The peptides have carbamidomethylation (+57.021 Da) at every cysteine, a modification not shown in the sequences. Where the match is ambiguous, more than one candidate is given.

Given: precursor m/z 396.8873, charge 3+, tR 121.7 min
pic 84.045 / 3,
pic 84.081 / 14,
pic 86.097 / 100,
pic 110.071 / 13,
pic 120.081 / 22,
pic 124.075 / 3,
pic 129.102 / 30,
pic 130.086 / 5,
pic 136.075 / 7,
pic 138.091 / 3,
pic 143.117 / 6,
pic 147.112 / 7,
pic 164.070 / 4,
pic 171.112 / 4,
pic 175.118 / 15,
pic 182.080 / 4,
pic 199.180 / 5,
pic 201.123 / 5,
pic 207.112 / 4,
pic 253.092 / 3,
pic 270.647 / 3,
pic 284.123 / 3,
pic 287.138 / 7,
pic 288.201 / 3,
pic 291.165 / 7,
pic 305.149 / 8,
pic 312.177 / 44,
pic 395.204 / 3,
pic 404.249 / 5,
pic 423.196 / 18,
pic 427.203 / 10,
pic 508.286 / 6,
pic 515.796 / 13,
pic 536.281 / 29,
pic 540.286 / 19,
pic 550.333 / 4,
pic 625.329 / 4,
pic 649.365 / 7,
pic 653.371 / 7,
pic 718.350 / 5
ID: HN(deam)GILILDHR 98%
PTMs: deamidation on N2; Elemental formula: C52H85N17O15; Calculated mass: 1187.6411 Da; Intensity explained: 62%; Backbone bonds with an ion: 7 of 9; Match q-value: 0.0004; Neutral mass: 1187.640 Da
Ion assignments:
* 86.097 = immonium L/I
* 110.071 = immonium H
* 143.117 = GI-CO internal
* 171.112 = GI internal
* 175.118 = y1
* 253.092 = b2
* 270.647 = y4++
* 312.177 = y2
* 395.204 = a4
* 423.196 = b4
* 427.203 = y3
* 508.286 = a5
* 536.281 = b5
* 540.286 = y4
* 649.365 = b6
* 653.371 = y5

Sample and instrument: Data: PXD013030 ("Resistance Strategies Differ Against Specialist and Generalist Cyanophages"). Conditions of this sample: organism: Synechococcus; treatment: cyanophage infection. The proteins had been digested by trypsin. Peptides were fragmented with HCD and the spectra were recorded on Q Exactive.